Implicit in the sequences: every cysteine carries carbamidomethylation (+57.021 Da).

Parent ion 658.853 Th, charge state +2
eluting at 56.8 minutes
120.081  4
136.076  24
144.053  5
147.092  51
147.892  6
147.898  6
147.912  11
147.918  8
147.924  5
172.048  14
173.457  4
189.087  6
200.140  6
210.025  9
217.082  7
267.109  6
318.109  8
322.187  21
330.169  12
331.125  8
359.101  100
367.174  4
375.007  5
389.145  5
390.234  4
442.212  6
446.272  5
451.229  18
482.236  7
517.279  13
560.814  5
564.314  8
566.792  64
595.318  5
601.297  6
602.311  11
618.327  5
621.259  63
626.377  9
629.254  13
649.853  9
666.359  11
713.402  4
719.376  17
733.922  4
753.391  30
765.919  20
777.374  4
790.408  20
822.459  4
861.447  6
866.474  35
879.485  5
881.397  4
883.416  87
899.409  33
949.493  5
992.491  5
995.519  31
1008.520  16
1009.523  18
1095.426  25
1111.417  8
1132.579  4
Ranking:
- LAHELSAIYSGR 99%
Modifications: none
Calculated mass: 1315.6884 Da
Bonds covered: 8 of 11
Source protein: Ni/Fe hydrogenase large subunit (hupL, A0A916KLL3)
Residues: 186-197
Protein's organism: Dehalococcoides mccartyi
Observed mass: 1315.691 Da
Residues the ladder does not order: Y9-R12
Ion assignments:
| m/z | ion |
|---|---|
| 482.236 | y4 |
| 595.318 | y5 +I |
| 666.359 | y6 +A |
| 753.391 | y7 +S |
| 866.474 | y8 +L |
| 995.519 | y9 +E |
| 1132.579 | y10 +H |
| 566.792 | y10^2 |
| 602.311 | y11^2 +A |
| 322.187 | b3 +LAH |
| 451.229 | b4 +E |
| 564.314 | b5 +L |
| 649.853 | p-18^2 |
| 330.169 | internal ELS |
| 136.076 | immonium Y |

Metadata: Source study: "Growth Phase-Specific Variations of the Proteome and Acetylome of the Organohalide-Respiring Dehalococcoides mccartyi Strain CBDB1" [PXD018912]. Organism(s): Dehalococcoides mccartyi CBDB1. Digestion of the proteins employed trypsin.